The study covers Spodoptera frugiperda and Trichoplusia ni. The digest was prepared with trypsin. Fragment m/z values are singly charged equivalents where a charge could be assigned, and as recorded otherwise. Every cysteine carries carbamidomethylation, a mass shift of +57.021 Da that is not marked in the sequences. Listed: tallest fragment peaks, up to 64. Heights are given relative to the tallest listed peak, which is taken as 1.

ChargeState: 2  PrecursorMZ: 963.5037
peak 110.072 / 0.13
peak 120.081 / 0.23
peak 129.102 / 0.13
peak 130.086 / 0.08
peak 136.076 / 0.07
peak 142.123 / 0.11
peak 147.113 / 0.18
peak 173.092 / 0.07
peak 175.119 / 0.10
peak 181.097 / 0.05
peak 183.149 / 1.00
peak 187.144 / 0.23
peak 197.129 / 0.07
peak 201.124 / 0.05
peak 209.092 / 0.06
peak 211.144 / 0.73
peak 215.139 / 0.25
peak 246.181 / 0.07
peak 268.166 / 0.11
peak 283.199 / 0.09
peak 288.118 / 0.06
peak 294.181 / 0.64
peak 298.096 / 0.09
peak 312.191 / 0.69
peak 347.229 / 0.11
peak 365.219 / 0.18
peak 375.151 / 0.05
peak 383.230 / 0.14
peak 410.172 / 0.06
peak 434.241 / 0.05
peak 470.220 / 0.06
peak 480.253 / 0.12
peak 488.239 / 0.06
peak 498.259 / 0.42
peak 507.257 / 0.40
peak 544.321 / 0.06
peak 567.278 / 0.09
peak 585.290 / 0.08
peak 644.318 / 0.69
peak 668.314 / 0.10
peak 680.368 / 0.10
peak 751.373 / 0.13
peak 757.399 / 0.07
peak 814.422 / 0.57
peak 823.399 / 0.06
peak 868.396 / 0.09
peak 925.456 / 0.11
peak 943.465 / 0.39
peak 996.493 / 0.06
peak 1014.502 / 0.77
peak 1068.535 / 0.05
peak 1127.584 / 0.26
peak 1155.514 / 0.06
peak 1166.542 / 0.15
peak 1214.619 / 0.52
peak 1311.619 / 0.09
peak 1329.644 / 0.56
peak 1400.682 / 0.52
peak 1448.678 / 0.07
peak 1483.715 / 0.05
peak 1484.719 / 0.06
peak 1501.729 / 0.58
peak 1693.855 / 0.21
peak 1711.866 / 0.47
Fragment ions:
m/z 147.11: y1 +K
m/z 246.18: y2 +V
m/z 347.23: y3 +T
m/z 507.26: y4 +C
m/z 644.32: y5 +H
m/z 757.40: y6 +I
m/z 814.42: y7 +G
m/z 943.47: y8 +E
m/z 1014.50: y9 +A
m/z 1127.58: y10 +L
m/z 1214.62: y11 +S
m/z 1329.64: y12 +D
m/z 1400.68: y13 +A
m/z 1501.73: y14 +T
m/z 751.37: y14++
m/z 1711.87: y16 +PL
m/z 215.14: b2 +LT
m/z 312.19: b3 +P
m/z 129.10: y1-H2O
m/z 130.09: y1-NH3
m/z 925.46: y8-H2O
m/z 996.49: y9-H2O
m/z 1483.72: y14-H2O
m/z 1693.86: y16-H2O
m/z 197.13: b2-H2O
m/z 294.18: b3-H2O
m/z 187.14: a2
m/z 173.09: int. TA
m/z 183.15: int. PL-CO
m/z 201.12: int. SL
m/z 211.14: int. PL
m/z 288.12: int. TAD
m/z 298.10: int. HC
m/z 375.15: int. TADS
m/z 383.23: int. PLTA
m/z 498.26: int. PLTAD
m/z 585.29: int. PLTADS
m/z 110.07: imm H
m/z 1484.72: y14-H2O isotope
First choice: LTPLTADSLAEGIHCTVK
Posterior probability: 0.99
Calculated monoisotopic mass: 1924.9928 Da; Precursor error: +0.0 ppm; Matched intensity: 84%; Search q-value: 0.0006; Measured neutral mass: 1924.993 Da; Order taken from the database: L1-T2